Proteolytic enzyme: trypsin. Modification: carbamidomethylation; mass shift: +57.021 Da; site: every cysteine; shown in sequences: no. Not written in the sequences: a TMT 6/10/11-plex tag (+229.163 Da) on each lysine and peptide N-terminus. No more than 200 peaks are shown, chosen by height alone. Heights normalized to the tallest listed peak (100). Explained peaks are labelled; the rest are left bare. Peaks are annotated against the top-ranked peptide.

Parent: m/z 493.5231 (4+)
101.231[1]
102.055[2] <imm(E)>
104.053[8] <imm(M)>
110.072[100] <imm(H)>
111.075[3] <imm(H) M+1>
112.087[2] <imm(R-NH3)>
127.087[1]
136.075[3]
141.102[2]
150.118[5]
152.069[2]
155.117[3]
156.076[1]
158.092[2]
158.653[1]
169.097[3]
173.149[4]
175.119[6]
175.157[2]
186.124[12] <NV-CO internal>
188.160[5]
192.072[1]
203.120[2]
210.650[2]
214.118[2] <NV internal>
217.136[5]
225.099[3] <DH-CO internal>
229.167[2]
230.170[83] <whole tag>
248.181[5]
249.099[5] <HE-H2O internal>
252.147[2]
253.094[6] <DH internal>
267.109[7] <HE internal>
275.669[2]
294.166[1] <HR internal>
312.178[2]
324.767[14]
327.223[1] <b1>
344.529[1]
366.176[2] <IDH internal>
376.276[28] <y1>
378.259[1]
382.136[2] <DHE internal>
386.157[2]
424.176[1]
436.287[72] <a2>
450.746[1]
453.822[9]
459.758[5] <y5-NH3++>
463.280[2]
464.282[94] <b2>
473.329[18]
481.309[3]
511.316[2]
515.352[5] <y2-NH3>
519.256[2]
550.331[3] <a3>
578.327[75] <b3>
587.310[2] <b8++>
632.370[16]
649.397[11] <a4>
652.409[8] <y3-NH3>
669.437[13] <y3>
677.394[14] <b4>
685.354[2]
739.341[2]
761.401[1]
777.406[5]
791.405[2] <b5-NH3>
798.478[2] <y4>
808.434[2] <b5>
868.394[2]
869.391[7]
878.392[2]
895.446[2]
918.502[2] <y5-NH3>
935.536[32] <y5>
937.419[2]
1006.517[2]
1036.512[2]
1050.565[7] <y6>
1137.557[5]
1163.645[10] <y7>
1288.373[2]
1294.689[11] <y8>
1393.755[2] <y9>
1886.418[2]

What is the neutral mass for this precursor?
Taking the proton mass 1.00728 off the m/z and then multiplying by 4 gives 1970.063 Da.

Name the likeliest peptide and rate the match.
PHNVMIDHEHRK [99%]